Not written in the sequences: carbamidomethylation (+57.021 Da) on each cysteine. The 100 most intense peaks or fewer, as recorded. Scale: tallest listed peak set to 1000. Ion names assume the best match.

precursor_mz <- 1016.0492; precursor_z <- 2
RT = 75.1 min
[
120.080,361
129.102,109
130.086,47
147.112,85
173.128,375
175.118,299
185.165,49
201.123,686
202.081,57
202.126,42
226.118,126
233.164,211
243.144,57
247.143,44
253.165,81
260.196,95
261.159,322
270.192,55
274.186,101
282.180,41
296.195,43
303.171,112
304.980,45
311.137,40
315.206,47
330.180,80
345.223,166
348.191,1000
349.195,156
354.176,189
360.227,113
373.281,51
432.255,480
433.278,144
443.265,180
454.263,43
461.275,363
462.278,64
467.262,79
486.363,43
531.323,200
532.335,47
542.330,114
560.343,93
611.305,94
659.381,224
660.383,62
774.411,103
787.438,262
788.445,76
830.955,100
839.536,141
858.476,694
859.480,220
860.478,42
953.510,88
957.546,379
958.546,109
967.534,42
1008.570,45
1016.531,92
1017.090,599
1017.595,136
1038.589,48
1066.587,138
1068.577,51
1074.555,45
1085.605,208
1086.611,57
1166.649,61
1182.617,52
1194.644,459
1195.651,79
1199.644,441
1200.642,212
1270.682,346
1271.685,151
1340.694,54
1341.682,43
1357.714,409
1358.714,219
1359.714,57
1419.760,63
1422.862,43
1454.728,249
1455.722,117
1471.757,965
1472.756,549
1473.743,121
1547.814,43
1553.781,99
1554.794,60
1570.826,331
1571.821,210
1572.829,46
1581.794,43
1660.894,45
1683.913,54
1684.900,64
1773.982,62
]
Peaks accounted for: 120.080 (imm(F)) | 173.128 (a(2)) | 175.118 (y(1)) | 201.123 (b(2)) | 202.081 (internal NS) | 202.126 (b(2) 13C) | 233.164 (internal FL-28) | 247.143 (internal VF) | 261.159 (internal FL) | 274.186 (y(2)) | 330.180 (b(3)-18) | 345.223 (y(3)) | 348.191 (b(3)) | 349.195 (b(3) 13C) | 360.227 (internal VFL) | 432.255 (y(4)) | 433.278 (a(4)) | 443.265 (b(4)-18) | 461.275 (b(4)) | 462.278 (b(4) 13C) | 531.323 (y(5)) | 542.330 (b(5)-18) | 560.343 (b(5)) | 659.381 (y(6)) | 660.383 (y(6) 13C) | 787.438 (y(7)) | 788.445 (y(7) 13C) | 858.476 (y(8)) | 859.480 (y(8) 13C) | 860.478 (y(8) 13C2) | 957.546 (y(9)) | 958.546 (y(9) 13C) | 1068.577 (y(10)-17) | 1074.555 (b(10)) | 1085.605 (y(10)) | 1086.611 (y(10) 13C) | 1182.617 (y(11)-17) | 1199.644 (y(11)) | 1200.642 (y(11) 13C) | 1270.682 (y(12)) | 1271.685 (y(12) 13C) | 1340.694 (y(13)-17) | 1357.714 (y(13)) | 1358.714 (y(13) 13C) | 1359.714 (y(13) 13C2) | 1454.728 (y(14)-17) | 1455.722 (y(14)-17 13C) | 1471.757 (y(14)) | 1472.756 (y(14) 13C) | 1570.826 (y(15)) | 1571.821 (y(15) 13C) | 1572.829 (y(15) 13C2) | 1683.913 (y(16))
Top candidate: TVFLVNSANQVAQQVSAVR (very strong)
Molecular formula: C88H147N27O28
Precursor error: -3.5 ppm
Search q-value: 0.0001
Protein: Endoribonuclease Dicer (Dicer1, Q8R418)
Residues: 96-114
Species: Mus musculus
Measured neutral mass: 2030.084 Da
Residues the ladder does not order: T1-V2

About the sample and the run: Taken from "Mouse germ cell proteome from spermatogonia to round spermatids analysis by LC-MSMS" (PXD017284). Origin (species): Mus musculus. Sample conditions: material: male germ cells; fraction: fraction 5. The sample was digested using trypsin. Which instrument and fragmentation? Q Exactive HF and HCD.